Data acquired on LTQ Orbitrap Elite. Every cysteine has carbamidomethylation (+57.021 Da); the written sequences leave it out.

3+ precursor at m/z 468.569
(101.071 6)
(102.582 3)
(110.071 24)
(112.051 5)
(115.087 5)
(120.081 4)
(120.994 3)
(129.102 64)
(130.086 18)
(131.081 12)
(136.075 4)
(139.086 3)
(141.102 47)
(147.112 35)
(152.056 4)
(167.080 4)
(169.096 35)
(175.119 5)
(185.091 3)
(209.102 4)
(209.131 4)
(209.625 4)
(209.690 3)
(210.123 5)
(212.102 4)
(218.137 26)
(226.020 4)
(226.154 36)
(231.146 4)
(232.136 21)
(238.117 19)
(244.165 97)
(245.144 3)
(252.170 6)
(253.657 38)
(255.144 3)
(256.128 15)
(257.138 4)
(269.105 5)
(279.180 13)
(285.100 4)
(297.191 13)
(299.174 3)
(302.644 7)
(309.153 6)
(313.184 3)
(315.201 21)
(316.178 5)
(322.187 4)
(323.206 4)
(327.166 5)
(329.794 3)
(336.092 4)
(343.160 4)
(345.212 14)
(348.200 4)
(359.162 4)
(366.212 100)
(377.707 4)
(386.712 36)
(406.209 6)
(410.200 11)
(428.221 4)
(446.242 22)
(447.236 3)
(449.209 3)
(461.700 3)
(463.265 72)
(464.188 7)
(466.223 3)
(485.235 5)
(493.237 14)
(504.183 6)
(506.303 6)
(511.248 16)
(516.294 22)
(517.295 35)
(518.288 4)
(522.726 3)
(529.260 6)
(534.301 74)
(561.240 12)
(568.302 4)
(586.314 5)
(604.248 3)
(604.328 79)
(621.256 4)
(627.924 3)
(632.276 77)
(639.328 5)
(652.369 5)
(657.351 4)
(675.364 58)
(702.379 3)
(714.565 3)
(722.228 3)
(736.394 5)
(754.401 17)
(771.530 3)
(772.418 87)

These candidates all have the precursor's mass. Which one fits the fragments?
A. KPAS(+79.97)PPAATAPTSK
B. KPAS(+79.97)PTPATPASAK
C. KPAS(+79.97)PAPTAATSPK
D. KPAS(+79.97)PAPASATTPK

D, which is KPAS(+79.97)PAPASATTPK.

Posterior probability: 0.99
Peak assignments: 129.102 [y1-H2O] | 130.086 [y1-NH3] | 141.102 [internal PA-CO] | 147.112 [y1] | 169.096 [internal PA] | 226.154 [b2] | 232.136 [b5-H3PO4²⁺] | 238.117 [internal PAS-H2O] | 244.165 [y2] | 256.128 [internal PAS] | 279.180 [b3-H2O] | 297.191 [b3] | 316.178 [b7-H3PO4²⁺] | 327.166 [internal APAS] | 336.092 [internal PAS(+79.97)] | 345.212 [y3] | 366.212 [b4-H3PO4] | 377.707 [y8-H2O²⁺] | 386.712 [y8²⁺] | 463.265 [b5-H3PO4] | 464.188 [b4] | 504.183 [internal PAS(+79.97)PA] | 517.295 [y5] | 529.260 [internal PASATT] | 534.301 [b6-H3PO4] | 561.240 [b5] | 586.314 [y6-H2O] | 604.328 [y6] | 632.276 [b6] | 657.351 [y7-H2O] | 675.364 [y7] | 754.401 [y8-H2O] | 772.418 [y8]